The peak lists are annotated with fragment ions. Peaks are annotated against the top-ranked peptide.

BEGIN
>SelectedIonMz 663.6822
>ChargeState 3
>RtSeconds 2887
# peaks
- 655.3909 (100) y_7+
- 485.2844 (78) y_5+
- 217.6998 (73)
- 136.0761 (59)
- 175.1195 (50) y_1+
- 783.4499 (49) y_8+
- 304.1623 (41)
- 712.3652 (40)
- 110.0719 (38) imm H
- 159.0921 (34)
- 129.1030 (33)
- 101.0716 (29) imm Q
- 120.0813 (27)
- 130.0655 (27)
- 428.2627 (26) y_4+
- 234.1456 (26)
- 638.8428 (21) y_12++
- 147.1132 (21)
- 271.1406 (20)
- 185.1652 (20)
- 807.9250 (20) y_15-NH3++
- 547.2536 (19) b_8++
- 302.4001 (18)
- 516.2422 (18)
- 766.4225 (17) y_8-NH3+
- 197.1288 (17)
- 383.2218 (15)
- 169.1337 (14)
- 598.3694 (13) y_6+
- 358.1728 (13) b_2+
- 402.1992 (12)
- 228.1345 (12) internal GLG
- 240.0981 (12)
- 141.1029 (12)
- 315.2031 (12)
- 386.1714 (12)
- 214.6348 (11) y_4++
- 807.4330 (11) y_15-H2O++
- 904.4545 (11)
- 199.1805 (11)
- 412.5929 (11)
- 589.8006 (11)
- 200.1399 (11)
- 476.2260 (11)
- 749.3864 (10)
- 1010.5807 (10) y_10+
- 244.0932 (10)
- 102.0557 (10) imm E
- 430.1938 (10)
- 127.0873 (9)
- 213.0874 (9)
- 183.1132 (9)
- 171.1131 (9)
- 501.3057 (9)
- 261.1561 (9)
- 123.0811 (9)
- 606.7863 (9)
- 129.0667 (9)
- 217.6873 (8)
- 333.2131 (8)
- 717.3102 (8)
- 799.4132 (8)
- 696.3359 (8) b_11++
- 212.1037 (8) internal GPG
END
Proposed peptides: {"DK[+114.0429]QNLHENLQGLGPGVR": "99%"}
Modifications: a diglycine remnant of ubiquitin on K2 | Monoisotopic mass: 1988.0188 Da | Backbone bonds with an ion: 10 of 16 | Protein match: Paladin (PALD1, Q9ULE6) | Protein positions: 184-200 | Measured neutral mass: 1988.025 Da | Order not fixed by the main ion series: D1-K2, Q3-L5, H6-E7, P14-V16

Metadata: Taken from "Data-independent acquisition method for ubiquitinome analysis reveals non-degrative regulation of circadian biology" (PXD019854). The sample was sourced from Homo sapiens. Sample conditions: strain: U2OS; material: cells; treatment: MG132 (proteasome inhibitor); dose: 10 µM; time: 4 h; medium: DMEM with 10% fetal bovine serum; extract: diGly (K-ε-GG) antibody enrichment; fraction: pool P1. Digestion protease: trypsin. The fragmentation method was HCD, and the measurements were made on Q Exactive.